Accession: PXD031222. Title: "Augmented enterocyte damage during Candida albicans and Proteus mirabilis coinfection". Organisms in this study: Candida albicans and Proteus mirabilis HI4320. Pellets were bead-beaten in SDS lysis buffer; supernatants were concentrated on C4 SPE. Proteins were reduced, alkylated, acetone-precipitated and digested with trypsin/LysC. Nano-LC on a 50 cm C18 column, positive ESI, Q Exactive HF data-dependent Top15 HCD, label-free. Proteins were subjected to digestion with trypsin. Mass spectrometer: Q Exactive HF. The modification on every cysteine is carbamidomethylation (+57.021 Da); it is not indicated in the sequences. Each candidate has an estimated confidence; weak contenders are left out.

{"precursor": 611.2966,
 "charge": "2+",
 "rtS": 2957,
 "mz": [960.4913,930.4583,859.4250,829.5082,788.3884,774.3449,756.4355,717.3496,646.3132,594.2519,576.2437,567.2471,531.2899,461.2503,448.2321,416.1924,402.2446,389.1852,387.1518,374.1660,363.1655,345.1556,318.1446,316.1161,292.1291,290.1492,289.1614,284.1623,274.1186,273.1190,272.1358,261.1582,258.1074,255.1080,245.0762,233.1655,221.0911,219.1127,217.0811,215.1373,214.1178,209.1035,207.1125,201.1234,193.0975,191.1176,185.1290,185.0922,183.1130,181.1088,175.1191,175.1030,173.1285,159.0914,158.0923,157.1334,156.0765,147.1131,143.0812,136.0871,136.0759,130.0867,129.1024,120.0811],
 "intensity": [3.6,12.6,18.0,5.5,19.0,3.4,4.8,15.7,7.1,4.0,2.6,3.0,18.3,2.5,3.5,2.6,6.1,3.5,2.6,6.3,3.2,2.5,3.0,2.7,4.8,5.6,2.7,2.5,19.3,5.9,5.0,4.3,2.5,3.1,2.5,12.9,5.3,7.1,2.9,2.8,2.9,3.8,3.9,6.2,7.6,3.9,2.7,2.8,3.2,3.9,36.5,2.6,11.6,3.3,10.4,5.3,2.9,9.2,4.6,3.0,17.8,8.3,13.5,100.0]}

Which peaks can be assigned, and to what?
y1 +R (175.1191); y2 +N (289.1614); y3 +L (402.2446); y4 +E (531.2899); y5 +D (646.3132); y6 +A (717.3496); y7 +A (788.3884); y8 +A (859.4250); y9 +A (930.4583); b3 +GSF (292.1291); b4 +A (363.1655); y1-NH3 (158.0923); y2-NH3 (272.1358); b3-H2O (274.1186); b4-H2O (345.1556); b5-H2O (416.1924); internal AA (143.0812); internal FA-CO (191.1176); internal AAA (214.1178); internal DE-CO (217.0811); internal FA (219.1127); internal DE (245.0762); internal AAD (258.1074); internal FAA (290.1492); internal ADE (316.1161); internal AADE (387.1518); imm F (120.0811)

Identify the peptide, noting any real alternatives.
{"GSFAAAADELNR": "very strong, 99%"}